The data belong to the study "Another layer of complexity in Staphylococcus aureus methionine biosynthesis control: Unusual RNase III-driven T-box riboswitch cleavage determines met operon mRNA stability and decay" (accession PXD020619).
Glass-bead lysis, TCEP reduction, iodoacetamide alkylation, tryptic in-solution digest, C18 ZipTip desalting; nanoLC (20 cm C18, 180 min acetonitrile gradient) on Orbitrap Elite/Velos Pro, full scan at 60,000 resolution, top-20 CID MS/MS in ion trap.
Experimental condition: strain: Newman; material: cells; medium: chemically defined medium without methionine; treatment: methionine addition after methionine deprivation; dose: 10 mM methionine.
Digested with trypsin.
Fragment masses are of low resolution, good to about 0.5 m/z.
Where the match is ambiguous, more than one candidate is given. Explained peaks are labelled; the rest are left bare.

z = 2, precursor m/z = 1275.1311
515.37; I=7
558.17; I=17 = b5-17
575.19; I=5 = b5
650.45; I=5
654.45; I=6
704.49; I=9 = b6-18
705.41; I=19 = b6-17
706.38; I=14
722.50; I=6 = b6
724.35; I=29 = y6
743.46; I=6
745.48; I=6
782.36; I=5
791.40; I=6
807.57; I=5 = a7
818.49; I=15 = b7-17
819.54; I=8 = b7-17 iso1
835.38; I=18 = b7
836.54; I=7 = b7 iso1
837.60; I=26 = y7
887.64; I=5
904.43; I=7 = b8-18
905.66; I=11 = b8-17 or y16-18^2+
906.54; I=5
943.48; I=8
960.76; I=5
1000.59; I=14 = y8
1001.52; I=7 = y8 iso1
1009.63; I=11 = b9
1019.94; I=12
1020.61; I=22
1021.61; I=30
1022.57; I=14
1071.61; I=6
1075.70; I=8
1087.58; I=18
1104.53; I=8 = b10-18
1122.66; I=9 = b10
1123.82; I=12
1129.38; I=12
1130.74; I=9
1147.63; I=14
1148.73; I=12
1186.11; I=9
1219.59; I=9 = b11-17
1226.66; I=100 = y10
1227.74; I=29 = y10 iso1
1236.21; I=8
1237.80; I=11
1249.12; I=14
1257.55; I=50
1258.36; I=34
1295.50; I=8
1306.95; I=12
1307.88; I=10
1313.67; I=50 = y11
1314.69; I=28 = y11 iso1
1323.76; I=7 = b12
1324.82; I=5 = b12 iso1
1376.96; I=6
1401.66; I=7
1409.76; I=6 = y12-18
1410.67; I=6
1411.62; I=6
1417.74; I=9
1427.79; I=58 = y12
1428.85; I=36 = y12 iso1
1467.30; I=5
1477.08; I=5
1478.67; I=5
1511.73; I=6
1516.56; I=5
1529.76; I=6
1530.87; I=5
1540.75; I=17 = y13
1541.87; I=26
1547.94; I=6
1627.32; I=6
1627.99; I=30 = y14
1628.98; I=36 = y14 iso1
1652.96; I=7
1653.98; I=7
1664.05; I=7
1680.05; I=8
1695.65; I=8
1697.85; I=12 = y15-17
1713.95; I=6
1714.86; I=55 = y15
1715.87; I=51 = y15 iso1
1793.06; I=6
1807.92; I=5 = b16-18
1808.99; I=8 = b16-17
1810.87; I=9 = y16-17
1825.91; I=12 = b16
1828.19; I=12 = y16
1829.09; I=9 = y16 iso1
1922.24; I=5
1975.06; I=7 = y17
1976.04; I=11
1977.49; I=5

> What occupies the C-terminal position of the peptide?
Lysine, i.e. K.

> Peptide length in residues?
It contains 22 residues.

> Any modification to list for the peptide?
No.

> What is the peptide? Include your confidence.
QFIGEFISSLNSPEYIANQYTK (confidence 99%)

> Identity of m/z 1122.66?
m/z 1122.66: b10, the first 10 residues (QFIGEFISSL), charge 1+.

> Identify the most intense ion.
The annotation at m/z 1226.66 is y10, which stands for the last 10 residues (PEYIANQYTK), charge 1+.

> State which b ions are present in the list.
b5, b6, b7, b9, b10, b12 and b16.

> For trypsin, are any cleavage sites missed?
No site was missed.